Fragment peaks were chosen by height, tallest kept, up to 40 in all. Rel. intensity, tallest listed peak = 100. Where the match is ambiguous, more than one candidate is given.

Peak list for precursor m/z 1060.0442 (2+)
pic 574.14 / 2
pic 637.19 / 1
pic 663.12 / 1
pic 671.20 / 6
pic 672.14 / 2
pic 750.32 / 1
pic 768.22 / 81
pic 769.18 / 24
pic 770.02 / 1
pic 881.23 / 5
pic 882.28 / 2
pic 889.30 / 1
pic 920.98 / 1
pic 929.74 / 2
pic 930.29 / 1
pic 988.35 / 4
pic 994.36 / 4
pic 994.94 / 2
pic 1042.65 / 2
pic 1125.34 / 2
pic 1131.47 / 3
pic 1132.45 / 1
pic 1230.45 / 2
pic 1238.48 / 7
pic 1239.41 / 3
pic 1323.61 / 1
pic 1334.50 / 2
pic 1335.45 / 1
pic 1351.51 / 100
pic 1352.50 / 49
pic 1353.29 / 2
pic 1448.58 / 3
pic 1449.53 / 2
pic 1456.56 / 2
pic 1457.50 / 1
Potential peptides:
#1 SGNTFRPEVHLLPPPSEEL | 0.99
Modified residues: none
Chemical formula: C95H147N25O30
Mass error: -0.3 ppm
Matched intensity: 93%
Bond coverage: 6 of 18
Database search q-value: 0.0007
Cleavage: one end was not made by the enzyme
Residues the ladder does not order: S1-V9, P15-L19
Matched peaks: 574.14: y5 | 671.20: y6 | 672.14: y6+i | 768.22: y7 | 769.18: y7+i | 881.23: y8 | 882.28: y8+i | 988.35: b9 | 994.36: y9 | 1125.34: b10 | 1131.47: y10 | 1132.45: y10+i | 1238.48: b11 | 1239.41: b11+i | 1351.51: b12 | 1352.50: b12+i | 1448.58: b13 | 1449.53: b13+i

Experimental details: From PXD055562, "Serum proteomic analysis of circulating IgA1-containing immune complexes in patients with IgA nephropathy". The origin of the sample is Homo sapiens. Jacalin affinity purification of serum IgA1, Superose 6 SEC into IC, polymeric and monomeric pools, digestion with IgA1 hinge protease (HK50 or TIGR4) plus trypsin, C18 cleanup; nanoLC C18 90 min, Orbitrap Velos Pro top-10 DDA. Proteins were proteolysed with trypsin. What were the spectra measured on? LTQ Orbitrap Velos. MS2 resolution: low (0.5 m/z tolerance).